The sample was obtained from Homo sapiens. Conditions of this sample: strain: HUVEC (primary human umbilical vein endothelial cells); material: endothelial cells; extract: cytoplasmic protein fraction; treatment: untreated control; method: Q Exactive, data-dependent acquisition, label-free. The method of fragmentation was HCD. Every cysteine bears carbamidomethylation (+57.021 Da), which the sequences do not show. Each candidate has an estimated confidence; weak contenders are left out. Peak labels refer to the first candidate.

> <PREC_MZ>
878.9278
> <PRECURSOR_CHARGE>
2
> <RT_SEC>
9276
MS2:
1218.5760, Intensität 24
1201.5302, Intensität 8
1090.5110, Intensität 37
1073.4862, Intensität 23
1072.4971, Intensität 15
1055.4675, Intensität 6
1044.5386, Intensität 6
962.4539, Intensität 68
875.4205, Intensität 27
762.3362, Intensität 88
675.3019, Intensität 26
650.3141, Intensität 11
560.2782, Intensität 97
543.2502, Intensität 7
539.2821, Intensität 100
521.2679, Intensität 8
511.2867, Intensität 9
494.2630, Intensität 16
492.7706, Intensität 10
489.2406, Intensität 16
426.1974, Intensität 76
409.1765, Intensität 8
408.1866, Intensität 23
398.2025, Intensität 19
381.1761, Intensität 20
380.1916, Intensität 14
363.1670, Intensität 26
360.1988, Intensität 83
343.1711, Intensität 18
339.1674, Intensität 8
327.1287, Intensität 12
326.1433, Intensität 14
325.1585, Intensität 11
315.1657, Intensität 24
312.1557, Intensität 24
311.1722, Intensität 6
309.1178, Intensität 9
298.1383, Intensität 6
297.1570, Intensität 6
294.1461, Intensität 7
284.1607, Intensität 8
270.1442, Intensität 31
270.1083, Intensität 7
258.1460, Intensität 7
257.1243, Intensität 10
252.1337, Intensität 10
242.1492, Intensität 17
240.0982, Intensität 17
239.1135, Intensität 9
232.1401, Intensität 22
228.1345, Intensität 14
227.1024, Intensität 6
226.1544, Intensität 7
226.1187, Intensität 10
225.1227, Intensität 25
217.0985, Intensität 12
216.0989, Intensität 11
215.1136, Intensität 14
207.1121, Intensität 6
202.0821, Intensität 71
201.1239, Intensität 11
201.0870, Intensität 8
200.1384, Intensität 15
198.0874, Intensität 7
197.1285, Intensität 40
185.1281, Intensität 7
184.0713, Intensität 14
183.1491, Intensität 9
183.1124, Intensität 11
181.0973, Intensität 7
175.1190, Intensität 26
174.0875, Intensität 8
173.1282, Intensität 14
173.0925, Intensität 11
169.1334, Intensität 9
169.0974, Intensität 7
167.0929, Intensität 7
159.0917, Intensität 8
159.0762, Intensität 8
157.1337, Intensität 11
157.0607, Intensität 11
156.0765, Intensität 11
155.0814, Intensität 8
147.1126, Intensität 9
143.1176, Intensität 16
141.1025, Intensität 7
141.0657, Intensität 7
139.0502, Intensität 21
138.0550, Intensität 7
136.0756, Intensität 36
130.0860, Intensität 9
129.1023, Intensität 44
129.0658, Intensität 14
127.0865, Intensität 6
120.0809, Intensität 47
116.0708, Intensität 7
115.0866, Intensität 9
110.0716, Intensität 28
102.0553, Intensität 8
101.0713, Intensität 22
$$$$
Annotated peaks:
b5 539.28
y5 560.28
y7 762.34
y3 360.20
b4 426.20
int SN 202.08
y9 962.45
a2 197.13
y10 1090.51
y8 875.42
y6 675.30
b2 225.12
int ISN 315.17
b3 312.16
y11 1218.58
b4-H2O 408.19
y10-NH3 1073.49
imm. Q 101.07
y2 232.14
a4 398.20
y3-NH3 343.17
int LQ 242.15
y4 489.24
int NL-CO 200.14
y10-H2O 1072.50
y2-NH3 215.11
int NL 228.13
int IS-CO 173.13
int SN-H2O 184.07
b6-NH3 650.31
int QS 216.10
int AE-CO 173.09
int IS 201.12
int IS-H2O 183.11
int QQ 257.12
a5 511.29
imm. E 102.06
a3 284.16
int AE 201.09
int SN-CO 174.09
b5-H2O 521.27
b3-H2O 294.15
int QS-H2O 198.09
y5-NH3 543.25
b2-H2O 207.11
int ISN-H2O 297.16
Best hit: [Gln->pyro-Glu]-QISNLQQSISDAEQRG [secure]
Mods: cyclisation to pyroglutamate on the N-terminus
Chemical formula: C71H117N23O29
Theoretical neutral mass: 1755.8388 Da
Explained intensity: 63%
Bonds covered: 13 of 15
From protein: Keratin, type II cytoskeletal 1 (KRT1, P04264)
Residues: 418-433
Measured neutral mass: 1755.841 Da
Residues whose order the peaks leave open: Q1-I2, R15-G16